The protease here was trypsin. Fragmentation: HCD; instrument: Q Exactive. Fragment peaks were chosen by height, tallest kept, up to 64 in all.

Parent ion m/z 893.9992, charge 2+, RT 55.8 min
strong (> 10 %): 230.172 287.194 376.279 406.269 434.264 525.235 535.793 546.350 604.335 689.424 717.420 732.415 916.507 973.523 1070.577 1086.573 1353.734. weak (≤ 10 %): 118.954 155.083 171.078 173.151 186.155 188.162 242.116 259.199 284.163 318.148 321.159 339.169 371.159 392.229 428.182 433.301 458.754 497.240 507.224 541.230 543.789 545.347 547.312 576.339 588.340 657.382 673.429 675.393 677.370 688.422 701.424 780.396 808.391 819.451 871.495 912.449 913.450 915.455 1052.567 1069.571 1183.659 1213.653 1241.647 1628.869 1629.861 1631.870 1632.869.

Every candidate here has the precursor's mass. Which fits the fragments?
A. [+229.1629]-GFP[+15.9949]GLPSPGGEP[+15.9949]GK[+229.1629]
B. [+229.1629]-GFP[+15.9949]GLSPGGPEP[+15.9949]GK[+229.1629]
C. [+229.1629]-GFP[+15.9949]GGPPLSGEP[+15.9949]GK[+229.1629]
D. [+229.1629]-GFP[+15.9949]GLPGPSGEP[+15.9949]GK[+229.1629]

D = [+229.1629]-GFP[+15.9949]GLPGPSGEP[+15.9949]GK[+229.1629].

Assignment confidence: 90%
What each peak is: 376.279 y1 | 433.301 y2 | 546.350 y3 | 675.393 y4 | 732.415 y5 | 819.451 y6 | 916.507 y7 | 458.754 y7^2+ | 973.523 y8 | 1070.577 y9 | 535.793 y9^2+ | 1183.659 y10 | 1353.734 y12 | 677.370 y12^2+ | 287.194 b1 | 434.264 b2 | 547.312 b3 | 604.335 b4 | 717.420 b5 | 871.495 b7 | 1241.647 b11 | 657.382 y4-H2O | 1052.567 y9-H2O | 259.199 a1 | 406.269 a2 | 576.339 a4 | 689.424 a5 | 1213.653 a11 | 155.083 internal PG | 171.078 internal P[+15.9949]G | 242.116 internal GPS | 284.163 internal P[+15.9949]GL | 318.148 internal FP[+15.9949]G | 339.169 internal PGPS | 371.159 internal PSGE | 525.235 internal PGPSGE | 541.230 internal PSGEP[+15.9949]G | 230.172 whole tag